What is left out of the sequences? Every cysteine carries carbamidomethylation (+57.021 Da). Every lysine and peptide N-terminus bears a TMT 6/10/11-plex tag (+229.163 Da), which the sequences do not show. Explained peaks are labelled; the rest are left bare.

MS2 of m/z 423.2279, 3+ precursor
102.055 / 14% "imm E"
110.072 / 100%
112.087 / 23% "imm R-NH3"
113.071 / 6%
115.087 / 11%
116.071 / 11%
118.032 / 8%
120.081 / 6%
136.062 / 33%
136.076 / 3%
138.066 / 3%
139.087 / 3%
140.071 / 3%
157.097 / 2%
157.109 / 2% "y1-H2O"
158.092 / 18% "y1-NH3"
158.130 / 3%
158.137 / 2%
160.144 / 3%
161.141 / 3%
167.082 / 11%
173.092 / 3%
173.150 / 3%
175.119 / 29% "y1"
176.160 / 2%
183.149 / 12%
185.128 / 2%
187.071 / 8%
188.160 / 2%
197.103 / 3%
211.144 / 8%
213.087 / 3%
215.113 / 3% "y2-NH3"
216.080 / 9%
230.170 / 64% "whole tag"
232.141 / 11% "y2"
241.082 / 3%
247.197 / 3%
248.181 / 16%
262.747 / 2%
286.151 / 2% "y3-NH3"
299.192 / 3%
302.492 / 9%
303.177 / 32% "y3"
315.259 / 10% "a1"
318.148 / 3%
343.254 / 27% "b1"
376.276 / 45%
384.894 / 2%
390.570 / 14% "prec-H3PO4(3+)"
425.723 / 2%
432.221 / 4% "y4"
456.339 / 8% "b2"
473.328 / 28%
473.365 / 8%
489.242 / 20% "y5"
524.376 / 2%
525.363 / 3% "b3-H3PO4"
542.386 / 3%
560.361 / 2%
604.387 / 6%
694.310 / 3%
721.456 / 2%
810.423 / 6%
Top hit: LLS(+79.97)RGEAGR (firm)
PTMs: phosphorylation on S3
Calculated mass: 1266.6648 Da
Intensity explained: 41%
Cleavages seen: 7 of 8

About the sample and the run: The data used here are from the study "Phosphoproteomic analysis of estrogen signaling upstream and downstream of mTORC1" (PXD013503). Sampled organism(s): Homo sapiens. Conditions of this sample: strain: MCF-7; material: cells; mixed conditions: estrogen; estrogen plus rapamycin. Spectrometer: Q Exactive.